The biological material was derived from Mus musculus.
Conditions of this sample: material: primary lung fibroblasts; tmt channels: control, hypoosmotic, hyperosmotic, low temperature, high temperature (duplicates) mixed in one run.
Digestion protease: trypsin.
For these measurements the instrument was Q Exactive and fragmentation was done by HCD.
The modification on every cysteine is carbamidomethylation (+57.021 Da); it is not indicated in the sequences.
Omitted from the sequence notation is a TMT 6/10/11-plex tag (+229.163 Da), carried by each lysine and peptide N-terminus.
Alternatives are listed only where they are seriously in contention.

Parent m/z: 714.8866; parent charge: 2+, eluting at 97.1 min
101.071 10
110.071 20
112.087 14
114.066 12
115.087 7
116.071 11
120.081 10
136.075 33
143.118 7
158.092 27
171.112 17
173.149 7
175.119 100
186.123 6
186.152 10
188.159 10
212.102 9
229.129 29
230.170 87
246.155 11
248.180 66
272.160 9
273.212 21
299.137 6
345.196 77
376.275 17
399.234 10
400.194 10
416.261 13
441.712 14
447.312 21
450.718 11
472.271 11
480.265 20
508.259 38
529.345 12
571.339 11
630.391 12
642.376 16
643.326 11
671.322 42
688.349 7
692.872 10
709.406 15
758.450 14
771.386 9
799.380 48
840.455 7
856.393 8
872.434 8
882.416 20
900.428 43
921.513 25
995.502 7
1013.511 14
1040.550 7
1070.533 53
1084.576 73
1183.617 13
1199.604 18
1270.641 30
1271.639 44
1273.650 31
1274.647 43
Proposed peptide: DYYQTLGLAR - 99%
Mods: only the fixed ones
Molecular formula: C62[13C]4H102N15[15N]O19
Monoisotopic mass: 1427.7612 Da
Share of listed intensity explained: 63%
Backbone bonds with an ion: 9 of 9
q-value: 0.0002
Source protein: DnaJ homolog subfamily B member 1 (Dnajb1, Q9QYJ3)
Protein positions: 4-13
Organism: Mus musculus
Neutral mass: 1427.759 Da
Stretches of unproven order: none
Peaks accounted for:
101.071 10 immonium Q
110.071 20 n/a
112.087 14 immonium R-17
114.066 12 n/a
115.087 7 n/a
116.071 11 n/a
120.081 10 n/a
136.075 33 immonium Y
143.118 7 internal LG-28
158.092 27 y1-17
171.112 17 internal LG
173.149 7 n/a
175.119 100 y1
186.123 6 n/a
186.152 10 n/a
188.159 10 n/a
212.102 9 n/a
229.129 29 y2-17
230.170 87 intact tag
246.155 11 y2
248.180 66 n/a
272.160 9 internal TLG
273.212 21 n/a
299.137 6 n/a
345.196 77 b1
376.275 17 n/a
399.234 10 y4-17
400.194 10 n/a
416.261 13 y4
441.712 14 n/a
447.312 21 n/a
450.718 11 n/a
472.271 11 n/a
480.265 20 a2
508.259 38 b2
529.345 12 y5
571.339 11 n/a
630.391 12 y6
642.376 16 n/a
643.326 11 a3
671.322 42 b3
688.349 7 n/a
692.872 10 n/a
709.406 15 n/a
758.450 14 y7
771.386 9 a4
799.380 48 b4
840.455 7 n/a
856.393 8 n/a
872.434 8 a5
882.416 20 b5-18
900.428 43 b5
921.513 25 y8
995.502 7 b6-18
1013.511 14 b6
1040.550 7 n/a
1070.533 53 b7
1084.576 73 y9
1183.617 13 b8
1199.604 18 n/a
1270.641 30 n/a
1271.639 44 n/a
1273.650 31 n/a
1274.647 43 n/a